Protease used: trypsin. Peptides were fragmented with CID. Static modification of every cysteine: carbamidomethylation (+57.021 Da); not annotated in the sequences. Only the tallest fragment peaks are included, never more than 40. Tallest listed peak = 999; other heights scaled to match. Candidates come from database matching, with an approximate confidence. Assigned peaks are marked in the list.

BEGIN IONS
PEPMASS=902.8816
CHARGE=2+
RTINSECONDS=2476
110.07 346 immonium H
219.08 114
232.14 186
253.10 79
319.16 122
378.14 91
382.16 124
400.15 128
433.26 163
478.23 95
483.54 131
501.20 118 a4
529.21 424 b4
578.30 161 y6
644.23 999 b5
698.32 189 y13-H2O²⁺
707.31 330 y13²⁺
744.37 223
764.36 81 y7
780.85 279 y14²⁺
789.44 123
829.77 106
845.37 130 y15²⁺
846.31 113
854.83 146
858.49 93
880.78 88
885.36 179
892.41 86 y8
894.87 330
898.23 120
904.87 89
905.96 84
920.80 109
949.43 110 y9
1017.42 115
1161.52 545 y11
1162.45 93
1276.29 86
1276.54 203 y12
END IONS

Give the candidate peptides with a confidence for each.
DEFHDPDGQWTGTSGR
Est. probability: 0.99
Competing matches: -

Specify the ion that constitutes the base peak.
That's b5 at m/z 644.23, in other words the first 5 residues (DEFHD), charge 1+.

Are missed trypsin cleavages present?
None were missed.